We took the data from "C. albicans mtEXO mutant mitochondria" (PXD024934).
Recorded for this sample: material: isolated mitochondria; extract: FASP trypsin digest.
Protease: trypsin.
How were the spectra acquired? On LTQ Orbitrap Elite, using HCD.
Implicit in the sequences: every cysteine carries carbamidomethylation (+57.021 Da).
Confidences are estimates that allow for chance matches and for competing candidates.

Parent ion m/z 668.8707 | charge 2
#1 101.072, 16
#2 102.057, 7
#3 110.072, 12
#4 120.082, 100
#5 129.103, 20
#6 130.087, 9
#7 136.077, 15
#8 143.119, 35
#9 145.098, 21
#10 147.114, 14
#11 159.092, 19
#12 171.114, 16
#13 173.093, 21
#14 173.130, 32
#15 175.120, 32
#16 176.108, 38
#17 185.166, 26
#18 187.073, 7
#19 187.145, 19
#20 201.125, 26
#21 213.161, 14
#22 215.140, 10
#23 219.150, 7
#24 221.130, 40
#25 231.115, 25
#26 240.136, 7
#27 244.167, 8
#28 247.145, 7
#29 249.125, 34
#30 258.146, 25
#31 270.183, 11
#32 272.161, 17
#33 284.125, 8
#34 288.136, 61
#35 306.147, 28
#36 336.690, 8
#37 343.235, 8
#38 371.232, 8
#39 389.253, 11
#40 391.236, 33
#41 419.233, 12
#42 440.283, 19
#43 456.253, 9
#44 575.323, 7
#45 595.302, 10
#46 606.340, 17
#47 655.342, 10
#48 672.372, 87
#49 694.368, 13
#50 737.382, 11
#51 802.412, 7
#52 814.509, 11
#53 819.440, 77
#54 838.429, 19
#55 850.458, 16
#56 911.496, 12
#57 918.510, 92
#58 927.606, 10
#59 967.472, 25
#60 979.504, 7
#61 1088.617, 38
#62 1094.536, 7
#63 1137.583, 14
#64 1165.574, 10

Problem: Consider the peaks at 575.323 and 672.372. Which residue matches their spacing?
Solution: The step is 97.049; proline (P) has residue mass 97.053 and matches it.

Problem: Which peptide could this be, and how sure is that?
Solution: FTGIVFPGETLR
ID confidence: very high
Competing matches: n/a

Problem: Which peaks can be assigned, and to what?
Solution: 102.057 immonium E, 120.082 immonium F, 143.119 int(GI-CO), 171.114 int(GI), 175.120 y1, 185.166 int(IV-CO), 187.073 int(GE), 187.145 int(TL-CO), 213.161 int(IV), 215.140 int(TL), 219.150 int(VF-CO), 221.130 a2, 231.115 b2-H2O, 247.145 int(VF), 249.125 b2, 270.183 int(GIV), 272.161 int(TGI), 284.125 int(PGE), 288.136 b3-H2O, 306.147 b3, 336.690 y6++, 371.232 int(TGIV), 389.253 y3, 391.236 a4, 419.233 b4, 575.323 y5, 655.342 y6-NH3, 672.372 y6, 802.412 y7-NH3, 819.440 b8, 918.510 y8, 1088.617 y10
Another precursor seems to contribute: TAADEGVVSFWR (2+), giving 173.093 b2, 595.302 y4, 694.368 y5, 850.458 y7, 979.504 y8, 1094.536 y9, 1165.574 y10